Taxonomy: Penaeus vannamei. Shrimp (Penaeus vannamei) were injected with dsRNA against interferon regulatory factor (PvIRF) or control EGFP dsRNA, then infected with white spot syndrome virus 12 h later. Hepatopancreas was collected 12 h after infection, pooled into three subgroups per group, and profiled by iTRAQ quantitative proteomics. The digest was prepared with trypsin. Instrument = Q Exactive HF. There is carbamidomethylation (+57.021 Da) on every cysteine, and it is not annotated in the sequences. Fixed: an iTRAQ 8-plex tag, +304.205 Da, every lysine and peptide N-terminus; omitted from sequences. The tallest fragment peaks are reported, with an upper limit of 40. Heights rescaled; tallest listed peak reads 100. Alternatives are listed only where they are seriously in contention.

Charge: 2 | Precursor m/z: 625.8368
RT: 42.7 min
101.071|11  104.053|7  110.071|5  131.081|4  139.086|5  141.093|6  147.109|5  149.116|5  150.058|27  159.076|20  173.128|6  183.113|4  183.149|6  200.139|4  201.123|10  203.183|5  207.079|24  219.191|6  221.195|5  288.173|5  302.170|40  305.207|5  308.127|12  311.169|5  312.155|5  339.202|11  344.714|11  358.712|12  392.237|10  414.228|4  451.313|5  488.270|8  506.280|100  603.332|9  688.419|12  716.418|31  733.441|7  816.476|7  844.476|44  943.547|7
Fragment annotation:
150.058,y1
207.079,y2
308.127,y3
392.237,b1
506.280,b2
603.332,b3
716.418,b4
844.476,b5
943.547,b6
488.270,b2-H2O
688.419,a4
816.476,a5
131.081,internal TG-CO
159.076,internal TG
173.128,internal VT-CO
183.113,internal VT-H2O
201.123,internal VT
339.202,internal PLQ
101.071,immonium Q
104.053,immonium M
Matches: {"SNPLQVTGM": "confident"}
Elemental formula: C46[13C]7H91N14[15N]O17S
Monoisotopic mass: 1249.6643 Da
Mass error: -4.2 ppm
Intensity explained: 71%
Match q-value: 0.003
Neutral mass: 1249.659 Da
Specificity: one end was not made by the enzyme
Order taken from the database: none